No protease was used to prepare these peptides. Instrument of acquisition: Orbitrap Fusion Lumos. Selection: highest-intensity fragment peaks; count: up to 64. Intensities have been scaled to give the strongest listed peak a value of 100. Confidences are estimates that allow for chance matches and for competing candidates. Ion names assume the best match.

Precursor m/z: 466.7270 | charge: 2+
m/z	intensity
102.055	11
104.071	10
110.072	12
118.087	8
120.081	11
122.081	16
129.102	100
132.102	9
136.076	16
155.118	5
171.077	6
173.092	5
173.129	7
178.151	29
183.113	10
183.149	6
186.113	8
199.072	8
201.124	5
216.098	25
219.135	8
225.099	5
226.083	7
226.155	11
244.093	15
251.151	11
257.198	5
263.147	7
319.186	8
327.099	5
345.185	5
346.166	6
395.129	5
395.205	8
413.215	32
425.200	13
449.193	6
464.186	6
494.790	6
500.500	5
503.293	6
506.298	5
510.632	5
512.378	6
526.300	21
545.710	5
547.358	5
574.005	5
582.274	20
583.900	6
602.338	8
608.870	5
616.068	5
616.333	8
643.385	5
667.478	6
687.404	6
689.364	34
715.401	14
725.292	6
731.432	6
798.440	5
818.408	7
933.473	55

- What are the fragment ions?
  immonium E (102.06), immonium H (110.07), y1+ (132.10), immonium Y (136.08), a2+ (216.10), b2-H2O+ (226.08), b2+ (244.09), y6++ (345.19), y4-H2O+ (395.21), y4+ (413.22), y5+ (526.30), y6+ (689.36), y7+ (818.41)

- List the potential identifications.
  NEYIHSGL
Reliability: 99%
Other contenders: none